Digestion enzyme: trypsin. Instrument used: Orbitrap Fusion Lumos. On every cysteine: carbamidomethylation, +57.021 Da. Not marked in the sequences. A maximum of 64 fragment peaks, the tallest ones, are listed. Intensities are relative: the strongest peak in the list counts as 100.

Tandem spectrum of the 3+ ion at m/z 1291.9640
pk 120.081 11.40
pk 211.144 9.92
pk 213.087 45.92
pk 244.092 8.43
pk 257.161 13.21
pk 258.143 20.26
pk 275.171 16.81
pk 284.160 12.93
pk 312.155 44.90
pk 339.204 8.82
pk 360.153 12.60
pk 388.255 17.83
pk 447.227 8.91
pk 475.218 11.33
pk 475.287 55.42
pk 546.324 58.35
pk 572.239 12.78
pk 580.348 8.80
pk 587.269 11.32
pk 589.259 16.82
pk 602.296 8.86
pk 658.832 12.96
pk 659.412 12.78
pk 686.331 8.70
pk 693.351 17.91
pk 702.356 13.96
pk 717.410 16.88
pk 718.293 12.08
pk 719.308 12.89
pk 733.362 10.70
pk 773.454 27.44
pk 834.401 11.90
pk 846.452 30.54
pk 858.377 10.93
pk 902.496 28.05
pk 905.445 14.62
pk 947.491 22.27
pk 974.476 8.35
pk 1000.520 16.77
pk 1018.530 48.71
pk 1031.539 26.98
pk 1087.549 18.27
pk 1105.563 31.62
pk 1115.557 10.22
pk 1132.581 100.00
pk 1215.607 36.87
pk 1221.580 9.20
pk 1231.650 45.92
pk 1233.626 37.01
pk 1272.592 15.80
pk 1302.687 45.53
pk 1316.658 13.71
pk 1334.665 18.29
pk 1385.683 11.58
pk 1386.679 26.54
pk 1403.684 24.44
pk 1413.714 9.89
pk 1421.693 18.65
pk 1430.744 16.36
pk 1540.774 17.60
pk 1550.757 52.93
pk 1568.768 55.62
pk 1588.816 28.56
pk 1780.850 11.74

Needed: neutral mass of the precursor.
3872.870 Da, found by subtracting 1.00728 from the m/z and multiplying the difference by 3.

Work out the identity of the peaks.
[(1132.581, "y10"), (546.324, "y5"), (1568.768, "b14"), (475.287, "y4"), (1550.757, "b14-H2O"), (1018.530, "b9"), (213.087, "PD internal"), (1231.650, "y11"), (1302.687, "y12"), (312.155, "PDV internal"), (1233.626, "b11"), (1215.607, "b11-H2O"), (1105.563, "b10"), (846.452, "b7"), (1588.816, "y15"), (902.496, "y8"), (773.454, "y7"), (1031.539, "y9"), (1403.684, "b13-H2O"), (947.491, "b8"), (258.143, "y2-NH3"), (1421.693, "b13"), (1334.665, "b12"), (1087.549, "b10-H2O"), (388.255, "y3"), (1540.774, "a14"), (717.410, "b6"), (589.259, "PDVYN internal"), (275.171, "y2"), (1000.520, "b9-H2O"), (1430.744, "y13"), (702.356, "b13-H2O^2+"), (1316.658, "b12-H2O"), (257.161, "y2-H2O"), (658.832, "b12-H2O^2+"), (659.412, "y6"), (360.153, "FPD internal"), (1780.850, "b16"), (120.081, "imm(F)"), (475.218, "PDVY internal"), (733.362, "PLQQHE internal"), (1115.557, "y10-NH3"), (211.144, "b2"), (1413.714, "y13-NH3"), (339.204, "PLQ internal"), (580.348, "b5"), (244.092, "NE internal")]

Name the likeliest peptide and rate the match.
LPLQQHETASQTSFPDVYNEGTQAVTEENIASLQK
Posterior probability: 0.99

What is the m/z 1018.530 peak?
m/z 1018.530 = b9; the first 9 residues (LPLQQHETA), charge 1+.

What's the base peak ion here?
That peak, m/z 1132.581, is y10: the last 10 residues (TEENIASLQK), charge 1+.

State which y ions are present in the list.
y2, y3, y4, y5, y6, y7, y8, y9, y10, y11, y12, y13 and y15.